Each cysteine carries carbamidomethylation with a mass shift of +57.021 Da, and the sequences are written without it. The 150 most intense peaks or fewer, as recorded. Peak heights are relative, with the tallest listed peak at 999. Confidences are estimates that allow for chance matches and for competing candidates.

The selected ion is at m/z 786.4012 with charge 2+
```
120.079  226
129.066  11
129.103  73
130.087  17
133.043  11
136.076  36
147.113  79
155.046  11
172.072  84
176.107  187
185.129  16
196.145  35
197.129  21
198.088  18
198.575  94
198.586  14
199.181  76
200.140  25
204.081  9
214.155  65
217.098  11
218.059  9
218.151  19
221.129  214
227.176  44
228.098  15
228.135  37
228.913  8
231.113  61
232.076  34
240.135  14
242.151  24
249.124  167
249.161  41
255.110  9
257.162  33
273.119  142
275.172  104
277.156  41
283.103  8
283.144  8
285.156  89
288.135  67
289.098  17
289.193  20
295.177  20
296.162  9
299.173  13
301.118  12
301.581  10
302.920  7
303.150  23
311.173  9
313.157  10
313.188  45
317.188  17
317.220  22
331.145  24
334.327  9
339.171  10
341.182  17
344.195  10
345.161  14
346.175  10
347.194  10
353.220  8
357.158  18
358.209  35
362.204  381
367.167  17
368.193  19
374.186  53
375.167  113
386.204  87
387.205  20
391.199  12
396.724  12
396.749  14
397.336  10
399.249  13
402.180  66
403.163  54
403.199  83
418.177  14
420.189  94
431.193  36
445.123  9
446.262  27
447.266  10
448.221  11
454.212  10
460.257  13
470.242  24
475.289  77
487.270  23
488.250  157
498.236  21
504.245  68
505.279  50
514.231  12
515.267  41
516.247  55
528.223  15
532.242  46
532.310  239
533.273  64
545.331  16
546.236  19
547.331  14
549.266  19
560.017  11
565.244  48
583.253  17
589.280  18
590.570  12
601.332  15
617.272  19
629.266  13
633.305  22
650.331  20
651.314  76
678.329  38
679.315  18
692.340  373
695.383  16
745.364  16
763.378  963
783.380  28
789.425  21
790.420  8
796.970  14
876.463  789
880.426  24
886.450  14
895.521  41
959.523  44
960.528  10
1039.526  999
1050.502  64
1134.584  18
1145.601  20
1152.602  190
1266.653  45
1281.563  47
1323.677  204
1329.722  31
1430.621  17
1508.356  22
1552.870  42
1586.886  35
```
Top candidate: FTGNLYIACGISGAK [0.99]
PTMs: only the fixed ones
Monoisotopic mass: 1570.7814 Da
Error: +4.1 ppm
Explained intensity: 71%
Protein: Cyclohex-1-ene-1-carbonyl-CoA dehydrogenase (FUT82_13575, A0A0B7GZ80)
Neutral mass: 1570.788 Da
Order not fixed by the main ion series: F1-T2
Fragment ions: 147.113 is y1 +K, 218.151 is y2 +A, 275.172 is y3 +G, 362.204 is y4 +S, 475.289 is y5 +I, 532.310 is y6 +G, 692.340 is y7 +C, 763.378 is y8 +A, 876.463 is y9 +I, 1039.526 is y10 +Y, 1152.602 is y11 +L, 1266.653 is y12 +N, 1323.677 is y13 +G, 249.124 is b2 +FT, 420.189 is b4 +GN, 533.273 is b5 +L, 129.103 is y1-18, 130.087 is y1-17, 200.140 is y2-18, 257.162 is y3-18, 344.195 is y4-18, 745.364 is y8-18, 231.113 is b2-18, 288.135 is b3-18, 402.180 is b4-18, 403.163 is b4-17, 515.267 is b5-18, 516.247 is b5-17, 678.329 is b6-18, 679.315 is b6-17, 221.129 is a2, 505.279 is a5, 129.066 is internal GA, 172.072 is internal GN, 185.129 is internal IA, 204.081 is internal AC-28, 218.059 is internal CG, 228.135 is internal NL, 232.076 is internal AC, 249.161 is internal LY-28, 255.110 is internal TGN-18, 273.119 is internal TGN, 277.156 is internal LY, 285.156 is internal GNL, 289.098 is internal ACG, 331.145 is internal CGI, 345.161 is internal IAC, 386.204 is internal TGNL, 391.199 is internal NLY, 418.177 is internal CGIS, 448.221 is internal GNLY, 120.079 is immonium F, 133.043 is immonium C(cam), 136.076 is immonium Y, 387.205 is internal TGNL isotope
Probably mixed in: QIAINAGLDGAVVAEK, 2+, precursor 784.94. Ions: 242.151 is b2, 313.188 is b3, 347.194 is y3, 446.262 is y4, 545.331 is y5

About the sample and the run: The sample: organism: Treponema phagedenis; material: cell pellet. Digestion: trypsin. The measurements were made on Q Exactive.